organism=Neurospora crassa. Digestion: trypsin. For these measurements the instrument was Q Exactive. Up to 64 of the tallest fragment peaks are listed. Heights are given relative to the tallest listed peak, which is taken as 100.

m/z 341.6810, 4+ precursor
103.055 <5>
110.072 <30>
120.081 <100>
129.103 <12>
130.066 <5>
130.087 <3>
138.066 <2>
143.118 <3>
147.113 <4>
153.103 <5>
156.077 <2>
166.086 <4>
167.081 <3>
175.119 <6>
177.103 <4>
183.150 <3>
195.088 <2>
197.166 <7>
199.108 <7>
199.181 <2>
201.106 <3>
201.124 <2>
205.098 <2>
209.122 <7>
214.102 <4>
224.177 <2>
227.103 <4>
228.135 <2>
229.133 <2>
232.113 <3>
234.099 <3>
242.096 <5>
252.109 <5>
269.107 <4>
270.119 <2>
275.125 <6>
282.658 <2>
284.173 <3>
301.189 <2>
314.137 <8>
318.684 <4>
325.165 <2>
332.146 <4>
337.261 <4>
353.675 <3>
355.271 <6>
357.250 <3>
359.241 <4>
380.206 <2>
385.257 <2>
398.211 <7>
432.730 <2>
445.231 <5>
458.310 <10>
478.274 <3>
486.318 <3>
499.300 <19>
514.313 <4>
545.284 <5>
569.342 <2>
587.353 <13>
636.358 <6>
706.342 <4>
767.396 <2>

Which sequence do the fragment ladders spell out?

With a charge of 4+, the precursor at m/z 341.6810 amounts to 1362.695 Da as a neutral molecule.

y ladder, starting at 19.018 for water plus a proton, read from the C-terminus:
y1 147.113: +128.095 = K
y2 284.173: +137.060 = H
y? 398.211: +114.038 = a gap consistent with N, or G + G
y? 545.284: +147.073 = F
How far from the last y ion to MH+? 818.42 = an unresolved gap

b series from the N-terminal end, starting value H+ (1.007):
b2 275.125: +274.118 = a gap consistent with H + H
b3 332.146: +57.021 = G
b4 445.231: +113.085 = L/I
b? 706.342: +261.111 = maybe F + N; order not shown

Across the two ladders, b 706.342 to the complement of y 545.284: 113.08 = L/I

Putting the steps together: [274.118]GL[261.111]LF[114.038]HK. This is not a full sequence. Mass does not tell L from I, so L stands for either.

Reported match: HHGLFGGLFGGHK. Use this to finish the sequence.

- HH: calculated 274.118, observed 274.118
- FGG: calculated 261.111, observed 261.111
- GG: calculated 114.043, observed 114.038
Total: 1362.695 Da calculated, 1362.695 Da from the precursor.

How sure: near certain
Peak labels:
H immonium: 110.072
F immonium: 120.081
y1-H2O: 129.103
y1-NH3: 130.087
b2++: 138.066
y1: 147.113
int. FG-CO: 177.103
int. HG: 195.088
int. FG: 205.098
int. GGL: 228.135
int. GGH: 252.109
b2: 275.125
y2: 284.173
b3-H2O: 314.137
b6++: 325.165
b3: 332.146
b7++: 353.675
y4-H2O: 380.206
y4: 398.211
b4: 445.231
y5: 545.284
b7: 706.342